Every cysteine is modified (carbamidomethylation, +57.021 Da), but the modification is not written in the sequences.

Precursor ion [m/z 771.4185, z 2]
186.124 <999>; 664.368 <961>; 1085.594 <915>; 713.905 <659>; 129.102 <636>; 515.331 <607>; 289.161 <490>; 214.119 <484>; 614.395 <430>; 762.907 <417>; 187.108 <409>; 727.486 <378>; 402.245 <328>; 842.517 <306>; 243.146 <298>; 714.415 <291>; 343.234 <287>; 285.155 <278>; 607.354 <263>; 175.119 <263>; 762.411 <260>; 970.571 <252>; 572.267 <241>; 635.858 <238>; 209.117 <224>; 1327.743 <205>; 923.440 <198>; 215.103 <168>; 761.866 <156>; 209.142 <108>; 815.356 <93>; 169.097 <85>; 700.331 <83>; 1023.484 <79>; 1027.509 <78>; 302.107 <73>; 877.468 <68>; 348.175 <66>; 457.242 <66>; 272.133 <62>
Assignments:
ion	m/z
y1	175.119
y2	289.161
y3	402.245
y4	515.331
y5	614.395
y6	727.486
y7	842.517
y8	970.571
y9	1085.594
y10^2	607.354
y11^2	635.858
y12	1327.743
y12^2	664.368
y13^2	713.905
b2	215.103
b5	457.242
b6	572.267
b7	700.331
b8	815.356
b10	1027.509
y2-NH3	272.133
a2	187.108
precursor-H2O^2	762.411
precursor-NH3^2	762.907
int. GK	186.124
int. VGG	214.119
int. GGK	243.146
Ranked matches:
1) DVGGKDQDIVLINR (confidence 99%)
Formula: C65H112N20O23 | Calculated mass: 1540.8209 Da | Matched intensity: 80% | Cleavages seen: 13 of 13 | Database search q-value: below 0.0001 | Organism: Liquorilactobacillus hordei | Observed mass: 1540.822 Da | Order taken from the database: none

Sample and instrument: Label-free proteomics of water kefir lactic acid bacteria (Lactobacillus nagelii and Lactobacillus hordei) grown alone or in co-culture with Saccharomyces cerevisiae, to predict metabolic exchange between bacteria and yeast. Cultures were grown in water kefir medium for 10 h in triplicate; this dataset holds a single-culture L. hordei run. Recorded for this sample: organism: Liquorilactobacillus hordei; strain: TMW 1.1822; material: whole culture cells; treatment: none (single culture); time: 10 hour; medium: water kefir medium. Protein cleavage by trypsin. Spectra were recorded on Q Exactive HF using HCD fragmentation.